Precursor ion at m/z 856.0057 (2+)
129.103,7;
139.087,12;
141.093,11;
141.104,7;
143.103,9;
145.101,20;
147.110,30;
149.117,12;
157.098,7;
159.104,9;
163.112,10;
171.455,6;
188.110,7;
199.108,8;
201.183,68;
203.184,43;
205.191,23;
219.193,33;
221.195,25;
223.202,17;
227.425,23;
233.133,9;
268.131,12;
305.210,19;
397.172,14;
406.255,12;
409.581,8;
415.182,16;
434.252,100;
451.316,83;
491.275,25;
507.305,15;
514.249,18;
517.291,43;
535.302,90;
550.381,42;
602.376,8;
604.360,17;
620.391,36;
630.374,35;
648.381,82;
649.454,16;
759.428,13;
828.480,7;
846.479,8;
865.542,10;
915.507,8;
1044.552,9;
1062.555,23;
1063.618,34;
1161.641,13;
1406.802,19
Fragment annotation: internal-PT = 199.108, whole tag = 305.210, a1 = 406.255, internal-PTSE = 415.182, b1 = 434.252, y1 = 451.316, a2 = 507.305, internal-PTSEV = 514.249, b2-H2O = 517.291, b2 = 535.302, y2 = 550.381, a3 = 620.391, b3-H2O = 630.374, b3 = 648.381, y3 = 649.454, b5-H2O = 828.480, b5 = 846.479, y5 = 865.542, b6-H2O = 915.507, b7-H2O = 1044.552, b7 = 1062.555, y7 = 1063.618, b8 = 1161.641
Top candidate: (itraq8)-ETLPTSEVVK(itraq8), near certain, 99%
Modified residues: an iTRAQ 8-plex tag on the N-terminus and an iTRAQ 8-plex tag on K10
Chemical formula: C62[13C]14H131N17[15N]2O24
Share of listed intensity explained: 59%
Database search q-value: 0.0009

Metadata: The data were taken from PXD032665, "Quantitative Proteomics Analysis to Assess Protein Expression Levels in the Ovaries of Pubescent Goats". The sample was obtained from Capra hircus. Conditions of this sample: strain: Anhui white goat; material: ovary; itraq mix: prepubertal and pubertal ovaries. The proteins had been digested by trypsin. Acquisition was done on Q Exactive HF.